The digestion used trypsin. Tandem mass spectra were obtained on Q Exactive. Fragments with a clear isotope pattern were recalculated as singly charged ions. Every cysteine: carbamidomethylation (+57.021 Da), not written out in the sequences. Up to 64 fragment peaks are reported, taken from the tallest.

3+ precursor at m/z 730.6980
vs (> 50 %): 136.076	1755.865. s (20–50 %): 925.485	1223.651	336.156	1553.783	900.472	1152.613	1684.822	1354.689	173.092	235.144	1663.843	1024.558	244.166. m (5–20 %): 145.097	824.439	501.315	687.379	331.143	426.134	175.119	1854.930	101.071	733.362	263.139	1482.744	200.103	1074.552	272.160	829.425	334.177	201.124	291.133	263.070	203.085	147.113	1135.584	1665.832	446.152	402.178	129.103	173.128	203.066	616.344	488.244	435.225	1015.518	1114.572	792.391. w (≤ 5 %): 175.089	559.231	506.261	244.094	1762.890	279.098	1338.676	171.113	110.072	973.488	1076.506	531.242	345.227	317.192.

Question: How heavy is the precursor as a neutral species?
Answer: 2189.072 Da, from (m/z − 1.00728) × 3.

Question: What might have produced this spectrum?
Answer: TAYVAMAQMAQVTHADALAAR - 0.99

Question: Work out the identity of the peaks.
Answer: 101.071 -> imm(Q); 110.072 -> imm(H); 136.076 -> imm(Y); 145.097 -> a2; 171.113 -> int VA; 173.092 -> b2; 173.128 -> int VT-CO; 175.089 -> int AM-CO; 175.119 -> y1; 200.103 -> int AQ; 201.124 -> int VT; 203.085 -> int AM; 235.144 -> int YV-CO; 263.139 -> int YV; 317.192 -> y3; 331.143 -> int MAQ; 334.177 -> int AYV; 336.156 -> b3; 402.178 -> int AMAQ; 435.225 -> b4; 501.315 -> y5; 506.261 -> b5; 616.344 -> y6; 687.379 -> y7; 733.362 -> y14-NH3++; 824.439 -> y8; 925.485 -> y9; 1024.558 -> y10; 1135.584 -> y11-NH3; 1152.613 -> y11; 1223.651 -> y12; 1354.689 -> y13; 1482.744 -> y14; 1553.783 -> y15; 1684.822 -> y16; 1755.865 -> y17; 1854.930 -> y18

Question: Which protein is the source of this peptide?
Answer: Protein phosphatase 2C, putative (Tb06.28P18.780, Q585N1), residues 302 to 322.

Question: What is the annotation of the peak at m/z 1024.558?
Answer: The peak at m/z 1024.558 is assigned to y10, which represents the last 10 residues (VTHADALAAR), charge 1+.

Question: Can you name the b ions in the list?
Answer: b2, b3, b4 and b5.

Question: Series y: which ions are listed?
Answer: y1, y3, y5, y6, y7, y8, y9, y10, y11, y12, y13, y14, y15, y16, y17 and y18.